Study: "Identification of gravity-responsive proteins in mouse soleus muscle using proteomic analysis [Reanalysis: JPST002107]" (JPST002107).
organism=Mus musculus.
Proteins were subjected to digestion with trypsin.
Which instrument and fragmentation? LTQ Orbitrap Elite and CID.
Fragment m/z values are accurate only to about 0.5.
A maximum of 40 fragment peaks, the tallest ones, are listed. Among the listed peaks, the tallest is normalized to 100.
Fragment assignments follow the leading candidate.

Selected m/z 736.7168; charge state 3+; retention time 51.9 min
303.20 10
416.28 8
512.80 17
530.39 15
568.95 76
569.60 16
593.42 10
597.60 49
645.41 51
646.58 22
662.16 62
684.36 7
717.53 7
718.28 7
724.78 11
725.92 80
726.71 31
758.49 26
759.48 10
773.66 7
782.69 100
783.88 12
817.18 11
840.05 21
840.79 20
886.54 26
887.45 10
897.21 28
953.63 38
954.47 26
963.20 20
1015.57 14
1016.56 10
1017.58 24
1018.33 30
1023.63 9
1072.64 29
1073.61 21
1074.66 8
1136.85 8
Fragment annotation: 303.20 y2 +QR | 416.28 y3 +L | 530.39 y4 +N | 645.41 y5 +D | 758.49 y6 +I | 886.54 y7 +Q | 1015.57 y8 +E | 1072.64 y9 +G | 593.42 y10++ +L | 1023.63 b9 | 568.95 b10++ +L | 597.60 b11++ +G | 662.16 b12++ +E | 725.92 b13++ +Q | 782.69 b14++ +I | 840.05 b15++ +D | 897.21 b16++ +N | 953.63 b17++ +L | 1017.58 b18++ +Q | 684.36 y12-H2O++ | 773.66 b14-H2O++ | 646.58 y5 M+1 | 759.48 y6 M+1 | 887.45 y7 M+1 | 1016.56 y8 M+1 | 1073.61 y9 M+1
Peptide call: (cam)-KKHADSVAELGEQIDNLQR
ID confidence: 55%
Other possibilities: KK(cam)HADSVAELGEQIDNLQR, probability 5%
The peaks do not settle the modification site.
Neutral mass: 2207.129 Da